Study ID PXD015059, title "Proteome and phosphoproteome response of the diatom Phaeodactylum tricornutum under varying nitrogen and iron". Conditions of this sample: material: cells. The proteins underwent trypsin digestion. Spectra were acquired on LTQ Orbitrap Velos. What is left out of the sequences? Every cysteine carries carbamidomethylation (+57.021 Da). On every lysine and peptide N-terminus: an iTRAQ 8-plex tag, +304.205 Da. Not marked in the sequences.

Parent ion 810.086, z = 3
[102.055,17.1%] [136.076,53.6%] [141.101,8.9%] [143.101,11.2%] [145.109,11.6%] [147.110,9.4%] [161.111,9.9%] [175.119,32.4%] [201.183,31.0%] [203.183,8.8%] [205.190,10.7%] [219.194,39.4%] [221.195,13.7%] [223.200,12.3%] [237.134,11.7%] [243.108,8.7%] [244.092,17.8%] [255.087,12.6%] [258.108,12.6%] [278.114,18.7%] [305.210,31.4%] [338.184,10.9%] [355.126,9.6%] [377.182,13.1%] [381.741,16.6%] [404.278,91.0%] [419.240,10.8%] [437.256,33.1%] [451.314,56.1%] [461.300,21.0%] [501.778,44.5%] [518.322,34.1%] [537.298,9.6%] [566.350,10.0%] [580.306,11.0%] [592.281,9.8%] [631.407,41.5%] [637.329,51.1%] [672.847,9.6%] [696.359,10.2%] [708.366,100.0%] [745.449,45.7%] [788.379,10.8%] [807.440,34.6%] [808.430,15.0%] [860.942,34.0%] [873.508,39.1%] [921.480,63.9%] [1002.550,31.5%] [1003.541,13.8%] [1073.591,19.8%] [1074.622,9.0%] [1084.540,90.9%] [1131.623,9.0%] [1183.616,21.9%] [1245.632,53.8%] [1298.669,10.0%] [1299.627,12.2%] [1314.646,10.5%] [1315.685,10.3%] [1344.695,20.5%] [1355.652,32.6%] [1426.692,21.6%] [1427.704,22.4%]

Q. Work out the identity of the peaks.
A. 175.119 y1; 338.184 y2; 580.306 y4; 637.329 y5; 708.366 y6; 807.440 y7; 921.480 y8; 1084.540 y9; 1183.616 y10; 1355.652 y12; 1426.692 y13; 404.278 b1; 461.300 b2; 518.322 b3; 631.407 b4; 745.449 b5; 873.508 b6; 1002.550 b7; 1073.591 b8; 1245.632 b10; 1344.695 b11; 243.108 int NQ; 244.092 int AGD; 258.108 int QE; 278.114 int YN; 377.182 int VYN; 102.055 immonium E; 136.076 immonium Y; 305.210 cleaved tag; 1427.704 y13 iso1

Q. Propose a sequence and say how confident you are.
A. VGGLNQEAGDVYNVAGELYR
Confidence: very high, 99%

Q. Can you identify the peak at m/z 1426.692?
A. The ion y13 gives the peak at m/z 1426.692; it corresponds to the last 13 residues (AGDVYNVAGELYR), charge 1+.

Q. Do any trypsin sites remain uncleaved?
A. No, none.

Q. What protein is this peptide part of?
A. Uncharacterized protein (PTTT1_LOCUS22115, A0A8J9T2X3), residues 53 to 72.